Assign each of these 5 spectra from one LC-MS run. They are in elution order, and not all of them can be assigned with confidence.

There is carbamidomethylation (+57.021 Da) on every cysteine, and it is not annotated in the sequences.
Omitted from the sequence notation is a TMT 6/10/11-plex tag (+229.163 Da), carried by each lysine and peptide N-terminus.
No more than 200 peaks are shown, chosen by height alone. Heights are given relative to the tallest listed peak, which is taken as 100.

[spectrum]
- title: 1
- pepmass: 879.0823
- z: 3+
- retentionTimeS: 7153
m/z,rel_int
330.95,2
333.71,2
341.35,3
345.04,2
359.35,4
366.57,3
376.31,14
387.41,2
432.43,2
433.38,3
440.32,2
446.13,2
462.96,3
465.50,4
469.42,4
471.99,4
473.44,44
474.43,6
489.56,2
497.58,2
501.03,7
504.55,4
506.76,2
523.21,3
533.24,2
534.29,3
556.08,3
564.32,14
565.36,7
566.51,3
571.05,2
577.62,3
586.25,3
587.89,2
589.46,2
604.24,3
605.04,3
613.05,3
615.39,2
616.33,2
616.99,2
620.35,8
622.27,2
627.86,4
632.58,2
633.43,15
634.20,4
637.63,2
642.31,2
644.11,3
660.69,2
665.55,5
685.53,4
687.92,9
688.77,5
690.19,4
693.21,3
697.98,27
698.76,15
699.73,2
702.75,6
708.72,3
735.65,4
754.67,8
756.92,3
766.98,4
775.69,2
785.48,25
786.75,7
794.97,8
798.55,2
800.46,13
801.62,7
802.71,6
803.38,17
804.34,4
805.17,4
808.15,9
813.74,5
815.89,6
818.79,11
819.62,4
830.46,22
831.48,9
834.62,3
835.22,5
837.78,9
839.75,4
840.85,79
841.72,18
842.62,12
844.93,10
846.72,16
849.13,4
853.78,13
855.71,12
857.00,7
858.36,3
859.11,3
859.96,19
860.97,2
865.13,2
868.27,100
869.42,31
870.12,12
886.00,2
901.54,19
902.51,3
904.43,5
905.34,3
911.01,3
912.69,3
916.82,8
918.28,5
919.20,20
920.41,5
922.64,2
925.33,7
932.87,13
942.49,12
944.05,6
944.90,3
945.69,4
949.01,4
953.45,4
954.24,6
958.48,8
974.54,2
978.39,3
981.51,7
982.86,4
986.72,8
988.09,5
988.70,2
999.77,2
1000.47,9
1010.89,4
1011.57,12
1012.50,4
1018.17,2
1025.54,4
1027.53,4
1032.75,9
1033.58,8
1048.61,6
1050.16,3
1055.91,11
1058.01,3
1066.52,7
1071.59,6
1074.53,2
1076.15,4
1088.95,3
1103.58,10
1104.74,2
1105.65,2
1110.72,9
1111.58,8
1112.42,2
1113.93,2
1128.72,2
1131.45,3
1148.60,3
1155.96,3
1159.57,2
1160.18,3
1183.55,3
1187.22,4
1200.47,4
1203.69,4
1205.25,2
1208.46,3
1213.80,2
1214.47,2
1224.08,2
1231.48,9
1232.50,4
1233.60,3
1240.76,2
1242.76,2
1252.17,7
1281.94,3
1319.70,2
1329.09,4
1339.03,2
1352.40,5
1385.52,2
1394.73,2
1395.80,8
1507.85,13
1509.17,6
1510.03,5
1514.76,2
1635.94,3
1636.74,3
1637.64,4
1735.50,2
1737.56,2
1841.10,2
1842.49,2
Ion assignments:
m/z 376.31: y1 +K
m/z 473.44: y2 +P
m/z 633.43: y3 +C
m/z 800.46: y4 +S[+79.9663]
m/z 901.54: y5 +T
m/z 1000.47: y6 +V
m/z 1128.72: y7 +Q
m/z 766.98: y10^2 +QYL
m/z 589.46: b3 +ETE
m/z 904.43: b6 +GEE
m/z 1103.58: b8 +QA
m/z 1394.73: b10 +QY
m/z 697.98: b10^2
m/z 1507.85: b11 +L
m/z 754.67: b11^2
m/z 1635.94: b12 +Q
m/z 818.79: b12^2
m/z 868.27: b13^2 +V
m/z 986.72: y14-18^2
m/z 846.72: p-98^3
m/z 474.43: y2+i
m/z 801.62: y4+i
m/z 905.34: b6+i
m/z 1104.74: b8+i
Interpretation: ETEGEEQAQYLQVTS[+79.9663]CPK (fairly confident)
Protein match: Potassium voltage-gated channel subfamily A member 2 (Kcna2, P63141) | Protein's organism: Mus musculus

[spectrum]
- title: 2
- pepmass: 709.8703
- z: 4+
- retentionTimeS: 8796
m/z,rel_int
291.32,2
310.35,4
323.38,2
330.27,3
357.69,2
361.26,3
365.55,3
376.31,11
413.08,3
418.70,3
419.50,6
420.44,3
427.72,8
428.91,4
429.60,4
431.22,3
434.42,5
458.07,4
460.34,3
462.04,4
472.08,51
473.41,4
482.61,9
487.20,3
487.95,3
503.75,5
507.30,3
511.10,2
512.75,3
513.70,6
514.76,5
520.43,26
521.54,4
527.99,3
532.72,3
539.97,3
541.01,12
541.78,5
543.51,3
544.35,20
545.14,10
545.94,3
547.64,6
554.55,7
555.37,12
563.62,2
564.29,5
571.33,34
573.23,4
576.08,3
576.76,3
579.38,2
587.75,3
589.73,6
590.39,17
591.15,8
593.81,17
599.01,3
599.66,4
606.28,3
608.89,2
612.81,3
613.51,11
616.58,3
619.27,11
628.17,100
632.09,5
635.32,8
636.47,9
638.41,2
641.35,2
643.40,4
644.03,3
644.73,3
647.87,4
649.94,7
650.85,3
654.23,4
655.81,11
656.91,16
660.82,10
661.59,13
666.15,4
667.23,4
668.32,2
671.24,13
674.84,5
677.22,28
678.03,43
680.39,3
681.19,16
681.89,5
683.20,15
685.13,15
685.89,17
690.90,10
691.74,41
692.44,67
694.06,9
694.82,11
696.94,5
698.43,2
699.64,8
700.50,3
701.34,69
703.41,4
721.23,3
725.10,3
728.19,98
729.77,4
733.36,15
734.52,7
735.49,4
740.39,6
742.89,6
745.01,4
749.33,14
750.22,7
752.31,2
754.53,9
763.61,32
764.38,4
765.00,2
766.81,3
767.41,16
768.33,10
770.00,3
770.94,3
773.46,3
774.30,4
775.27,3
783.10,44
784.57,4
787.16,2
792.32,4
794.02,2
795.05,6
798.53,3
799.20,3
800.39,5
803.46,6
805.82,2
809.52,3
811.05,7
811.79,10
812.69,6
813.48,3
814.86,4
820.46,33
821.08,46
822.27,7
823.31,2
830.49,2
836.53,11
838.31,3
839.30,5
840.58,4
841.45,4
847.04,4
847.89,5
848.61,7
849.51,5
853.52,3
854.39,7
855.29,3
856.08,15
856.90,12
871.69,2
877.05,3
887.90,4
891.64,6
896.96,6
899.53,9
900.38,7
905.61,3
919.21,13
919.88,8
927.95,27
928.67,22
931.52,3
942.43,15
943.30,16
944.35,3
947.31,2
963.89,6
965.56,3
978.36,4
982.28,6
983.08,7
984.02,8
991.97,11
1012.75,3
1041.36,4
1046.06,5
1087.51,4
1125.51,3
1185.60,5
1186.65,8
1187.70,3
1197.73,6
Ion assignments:
m/z 376.31: y1 +K
m/z 763.61: y13^2
m/z 820.46: y14^2 +N
m/z 856.08: y15^2 +A
m/z 899.53: y16^2 +S
m/z 927.95: y17^2 +G
m/z 991.97: y18^2 +Q
m/z 690.90: y19^3 +S
m/z 654.23: b4
m/z 767.41: b5 +L
m/z 854.39: b6 +S
m/z 691.74: b12^2
m/z 749.33: b5-18
m/z 733.36: b13-18^2
m/z 783.10: b14-18^2
m/z 571.33: y9^2 or y15^3
m/z 728.19: y5 or y12^2
m/z 750.22: b5-18+i
m/z 768.33: b5+i
m/z 855.29: b6+i
Interpretation: S[+79.9663]LGSLSQGSANATVLDVAQTGGHK (tentative); else SLGS[+79.9663]LSQGSANATVLDVAQTGGHK (doubtful)
The site of the modification is ambiguous.
Protein match: Rap guanine nucleotide exchange factor 2 (Rapgef2, Q8CHG7) | Protein's organism: Mus musculus

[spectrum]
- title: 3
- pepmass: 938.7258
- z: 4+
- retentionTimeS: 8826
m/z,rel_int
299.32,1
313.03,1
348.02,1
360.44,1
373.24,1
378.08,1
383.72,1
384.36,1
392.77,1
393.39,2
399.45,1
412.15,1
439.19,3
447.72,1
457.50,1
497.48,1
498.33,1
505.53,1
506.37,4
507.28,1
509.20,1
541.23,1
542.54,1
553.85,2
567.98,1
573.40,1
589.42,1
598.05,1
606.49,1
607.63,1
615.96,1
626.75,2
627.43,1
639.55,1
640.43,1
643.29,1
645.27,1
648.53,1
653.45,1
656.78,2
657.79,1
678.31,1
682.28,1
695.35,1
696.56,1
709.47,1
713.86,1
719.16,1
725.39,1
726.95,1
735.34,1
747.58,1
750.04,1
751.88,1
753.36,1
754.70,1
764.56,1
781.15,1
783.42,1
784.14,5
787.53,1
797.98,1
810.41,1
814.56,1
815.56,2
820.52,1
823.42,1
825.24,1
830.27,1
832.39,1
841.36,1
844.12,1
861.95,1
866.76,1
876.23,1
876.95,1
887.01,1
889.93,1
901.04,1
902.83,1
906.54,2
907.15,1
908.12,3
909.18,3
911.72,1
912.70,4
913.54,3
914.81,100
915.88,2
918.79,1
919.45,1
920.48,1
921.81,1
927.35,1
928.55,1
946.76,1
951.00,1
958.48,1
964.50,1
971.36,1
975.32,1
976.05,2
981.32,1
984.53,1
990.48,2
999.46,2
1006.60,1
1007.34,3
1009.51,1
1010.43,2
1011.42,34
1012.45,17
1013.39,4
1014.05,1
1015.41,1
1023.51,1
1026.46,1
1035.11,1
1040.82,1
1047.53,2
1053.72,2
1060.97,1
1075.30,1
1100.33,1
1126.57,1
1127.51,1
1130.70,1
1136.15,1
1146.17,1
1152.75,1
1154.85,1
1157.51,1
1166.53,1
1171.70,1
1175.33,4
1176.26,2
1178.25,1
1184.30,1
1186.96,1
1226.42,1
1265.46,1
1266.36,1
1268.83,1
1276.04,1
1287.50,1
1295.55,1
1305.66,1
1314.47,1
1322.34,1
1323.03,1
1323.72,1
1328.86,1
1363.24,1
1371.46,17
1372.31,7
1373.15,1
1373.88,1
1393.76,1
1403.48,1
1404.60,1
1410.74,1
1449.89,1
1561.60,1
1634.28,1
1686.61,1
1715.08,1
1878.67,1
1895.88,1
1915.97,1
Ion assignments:
m/z 1007.34: y8
m/z 1371.46: y22^2
m/z 1011.42: b8
m/z 506.37: b8^2
m/z 1010.43: y26-98^3
m/z 1012.45: b8+i
Interpretation: SPPDQSAVPNTPPSTPVKLEEDLPQEPTS[+79.9663]R (tentative); else SPPDQSAVPNTPPSTPVKLEEDLPQEPT[+79.9663]SR (doubtful); else SPPDQSAVPNT[+79.9663]PPSTPVKLEEDLPQEPTSR (doubtful)
The site of the modification is ambiguous.
Protein match: Alpha-adducin (Add1, Q9QYC0) | Protein's organism: Mus musculus

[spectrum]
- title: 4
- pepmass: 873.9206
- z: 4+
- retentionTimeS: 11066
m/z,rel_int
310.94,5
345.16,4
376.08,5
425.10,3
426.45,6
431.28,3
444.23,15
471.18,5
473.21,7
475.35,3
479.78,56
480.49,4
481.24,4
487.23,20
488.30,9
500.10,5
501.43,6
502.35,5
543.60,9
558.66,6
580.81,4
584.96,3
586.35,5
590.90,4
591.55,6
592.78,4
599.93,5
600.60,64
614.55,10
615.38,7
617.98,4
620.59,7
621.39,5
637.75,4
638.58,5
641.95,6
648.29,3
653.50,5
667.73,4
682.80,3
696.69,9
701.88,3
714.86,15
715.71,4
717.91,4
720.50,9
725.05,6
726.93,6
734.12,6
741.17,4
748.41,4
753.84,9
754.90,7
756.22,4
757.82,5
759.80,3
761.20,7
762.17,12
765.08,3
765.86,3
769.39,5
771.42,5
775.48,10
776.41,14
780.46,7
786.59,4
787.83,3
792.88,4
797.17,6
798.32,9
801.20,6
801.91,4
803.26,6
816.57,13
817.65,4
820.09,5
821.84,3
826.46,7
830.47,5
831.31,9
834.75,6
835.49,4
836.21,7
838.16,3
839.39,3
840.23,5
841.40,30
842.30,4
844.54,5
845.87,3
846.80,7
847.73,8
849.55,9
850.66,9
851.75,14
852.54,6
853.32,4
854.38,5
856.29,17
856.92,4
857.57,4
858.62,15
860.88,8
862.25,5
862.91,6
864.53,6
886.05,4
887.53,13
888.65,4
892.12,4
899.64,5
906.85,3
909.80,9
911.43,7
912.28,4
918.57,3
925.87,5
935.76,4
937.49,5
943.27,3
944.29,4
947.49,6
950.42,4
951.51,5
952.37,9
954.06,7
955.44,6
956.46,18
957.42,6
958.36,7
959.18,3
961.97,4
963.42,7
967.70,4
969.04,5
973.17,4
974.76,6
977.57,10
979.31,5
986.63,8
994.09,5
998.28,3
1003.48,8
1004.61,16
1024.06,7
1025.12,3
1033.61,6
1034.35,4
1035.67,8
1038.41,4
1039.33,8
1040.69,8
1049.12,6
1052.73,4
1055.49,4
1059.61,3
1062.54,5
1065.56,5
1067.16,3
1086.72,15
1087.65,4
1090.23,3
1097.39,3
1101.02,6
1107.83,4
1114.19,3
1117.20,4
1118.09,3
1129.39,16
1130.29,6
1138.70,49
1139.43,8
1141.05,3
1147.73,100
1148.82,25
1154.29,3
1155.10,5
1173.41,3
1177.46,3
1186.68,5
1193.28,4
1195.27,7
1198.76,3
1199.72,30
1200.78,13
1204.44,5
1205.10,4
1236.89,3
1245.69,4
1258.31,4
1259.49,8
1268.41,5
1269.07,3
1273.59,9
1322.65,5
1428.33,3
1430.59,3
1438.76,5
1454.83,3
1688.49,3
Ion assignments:
m/z 487.23: y5
m/z 769.39: y7 +TT[+79.9663]
m/z 856.29: y8 +S
m/z 1003.48: y9 +F
m/z 714.86: y14^2
m/z 977.57: y18^2
m/z 1147.73: y21^2 +PQD
m/z 501.43: b3 +TVA
m/z 614.55: b4 +I
m/z 816.57: b6 +SD
m/z 887.53: b7 +A
m/z 479.78: b8^2 +A
m/z 1086.72: b9 +Q
m/z 1199.72: b10 +L
m/z 600.60: b10^2
m/z 1138.70: b20^2
m/z 849.55: p-98^4
m/z 488.30: y5+i
m/z 817.65: b6+i
m/z 888.65: b7+i
m/z 1087.65: b9+i
m/z 1200.78: b10+i
Interpretation: TVAISDAAQLPQDYCTTPGGTLFSTT[+79.9663]PGGTR (leaning); else TVAISDAAQLPQDYCTTPGGTLFS[+79.9663]TTPGGTR (doubtful); else TVAISDAAQLPQDYCTTPGGTLFST[+79.9663]TPGGTR (doubtful)
The site of the modification is ambiguous.
Protein match: Eukaryotic translation initiation factor 4E-binding protein 2 (Eif4ebp2, P70445) | Protein's organism: Mus musculus

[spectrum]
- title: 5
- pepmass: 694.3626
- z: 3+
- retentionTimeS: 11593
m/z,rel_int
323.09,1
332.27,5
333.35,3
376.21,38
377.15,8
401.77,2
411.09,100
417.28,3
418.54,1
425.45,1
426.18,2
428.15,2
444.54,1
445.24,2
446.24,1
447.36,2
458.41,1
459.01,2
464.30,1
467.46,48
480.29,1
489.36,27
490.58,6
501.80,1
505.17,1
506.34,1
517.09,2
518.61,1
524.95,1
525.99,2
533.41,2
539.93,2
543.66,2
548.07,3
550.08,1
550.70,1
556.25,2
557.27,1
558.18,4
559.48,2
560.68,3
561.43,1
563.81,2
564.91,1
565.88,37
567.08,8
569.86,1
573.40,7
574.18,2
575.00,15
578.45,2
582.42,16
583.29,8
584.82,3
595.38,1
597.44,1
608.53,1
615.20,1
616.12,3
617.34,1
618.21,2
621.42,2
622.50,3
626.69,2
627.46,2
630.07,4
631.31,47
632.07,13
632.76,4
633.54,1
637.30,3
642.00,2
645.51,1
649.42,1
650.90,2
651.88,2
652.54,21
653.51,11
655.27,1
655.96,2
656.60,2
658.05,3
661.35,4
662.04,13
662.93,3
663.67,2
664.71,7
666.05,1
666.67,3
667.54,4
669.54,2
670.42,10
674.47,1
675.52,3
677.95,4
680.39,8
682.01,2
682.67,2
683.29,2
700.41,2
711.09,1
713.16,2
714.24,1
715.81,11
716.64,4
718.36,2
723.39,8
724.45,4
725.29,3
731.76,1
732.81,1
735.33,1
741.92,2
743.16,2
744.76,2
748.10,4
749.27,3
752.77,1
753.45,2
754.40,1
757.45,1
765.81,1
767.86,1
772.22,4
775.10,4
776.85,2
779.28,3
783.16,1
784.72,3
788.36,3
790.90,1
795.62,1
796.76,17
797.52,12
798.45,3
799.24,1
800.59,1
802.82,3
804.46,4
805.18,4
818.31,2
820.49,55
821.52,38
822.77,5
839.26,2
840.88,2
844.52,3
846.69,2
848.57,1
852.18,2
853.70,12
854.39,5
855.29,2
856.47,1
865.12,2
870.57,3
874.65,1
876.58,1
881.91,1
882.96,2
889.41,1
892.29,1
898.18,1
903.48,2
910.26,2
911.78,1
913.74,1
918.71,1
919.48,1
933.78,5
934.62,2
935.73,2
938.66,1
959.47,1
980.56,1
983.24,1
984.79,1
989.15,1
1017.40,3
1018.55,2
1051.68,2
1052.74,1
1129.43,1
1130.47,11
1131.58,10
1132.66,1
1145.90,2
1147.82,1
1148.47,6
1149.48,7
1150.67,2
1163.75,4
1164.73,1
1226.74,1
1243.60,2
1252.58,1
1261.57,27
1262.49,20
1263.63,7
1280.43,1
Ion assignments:
m/z 376.21: y1 +K
m/z 489.36: y2 +L
m/z 652.54: y3 +Y
m/z 723.39: y4 +A
m/z 820.49: y5 +P
m/z 411.09: y5^2
m/z 467.46: y6^2 +L
m/z 1148.47: b8
m/z 575.00: b8^2
m/z 1261.57: b9 +L
m/z 631.31: b9^2
m/z 715.81: b11^2 +PA
m/z 796.76: b12^2 +Y
m/z 853.70: b13^2 +L
m/z 1017.40: b7-18
m/z 1130.47: b8-18
m/z 565.88: b8-18^2
m/z 582.42: b9-98^2
m/z 804.46: b13-98^2
m/z 662.04: p-98^3
m/z 377.15: y1+i
m/z 653.51: y3+i
m/z 724.45: y4+i
m/z 1018.55: b7-18+i
m/z 1131.58: b8-18+i
m/z 1262.49: b9+i
Interpretation: SVS[+79.9663]TS[+79.9663]PSILPAYLK (tentative); else S[+79.9663]VSTS[+79.9663]PSILPAYLK (doubtful); else SVS[+79.9663]T[+79.9663]SPSILPAYLK (doubtful); else SVST[+79.9663]S[+79.9663]PSILPAYLK (doubtful)
The site of the modification is ambiguous.
Protein match: G protein-regulated inducer of neurite outgrowth 3 (Gprin3, Q8BWS5) | Protein's organism: Mus musculus

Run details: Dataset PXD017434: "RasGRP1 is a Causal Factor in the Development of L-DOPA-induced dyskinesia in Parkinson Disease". The sample comes from Mus musculus. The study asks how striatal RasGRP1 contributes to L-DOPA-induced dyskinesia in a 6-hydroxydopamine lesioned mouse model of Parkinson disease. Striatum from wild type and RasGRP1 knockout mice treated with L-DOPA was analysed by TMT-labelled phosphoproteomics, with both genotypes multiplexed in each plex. Striatum lysed in RIPA, acetone precipitated, reduced/alkylated, trypsin digested, TMT labelled and pooled; phosphopeptides enriched with Fe-NTA; nanoLC on PepMap C18 (240 min gradient), Orbitrap Fusion SPS-MS3. Recorded for this sample: material: striatum; treatment: L-DOPA; extract: phosphopeptide enrichment (Fe-NTA). Protease used: trypsin. Fragmentation by CID; spectra measured on Orbitrap Fusion. Low-resolution MS/MS; allow 0.5 m/z on fragment masses.